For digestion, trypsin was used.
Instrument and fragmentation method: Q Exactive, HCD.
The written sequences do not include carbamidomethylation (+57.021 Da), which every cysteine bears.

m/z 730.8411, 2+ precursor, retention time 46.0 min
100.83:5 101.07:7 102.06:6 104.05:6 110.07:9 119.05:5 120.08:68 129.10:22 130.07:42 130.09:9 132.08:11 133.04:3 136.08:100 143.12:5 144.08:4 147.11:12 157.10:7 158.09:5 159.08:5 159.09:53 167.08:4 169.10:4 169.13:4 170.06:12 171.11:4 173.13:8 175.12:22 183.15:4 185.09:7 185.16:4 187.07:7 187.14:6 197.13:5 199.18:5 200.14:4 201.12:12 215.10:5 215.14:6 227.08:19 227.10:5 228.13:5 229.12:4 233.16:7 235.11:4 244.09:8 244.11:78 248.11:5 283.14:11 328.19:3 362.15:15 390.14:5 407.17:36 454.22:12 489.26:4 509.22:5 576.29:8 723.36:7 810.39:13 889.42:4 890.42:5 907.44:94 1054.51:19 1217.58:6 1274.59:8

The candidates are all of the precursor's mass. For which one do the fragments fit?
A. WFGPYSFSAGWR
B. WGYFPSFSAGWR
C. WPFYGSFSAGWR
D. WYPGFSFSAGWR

Select B (WGYFPSFSAGWR).

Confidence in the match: 95%
Identified fragments: imm(Y) = 136.08, y8 = 907.44, b2 = 244.11, imm(F) = 120.08, imm(W) = 159.09, b3 = 407.17, y1 = 175.12, y9 = 1054.51, y7 = 810.39, y8++ = 454.22, y11 = 1274.59, y5 = 576.29, y6 = 723.36, int PS-CO = 157.10, int PS = 185.09, y10 = 1217.58, y8-NH3 = 890.42, y1-NH3 = 158.09, int SA = 159.08, y4 = 489.26, int PS-H2O = 167.08, int SF = 235.11, y8-H2O = 889.42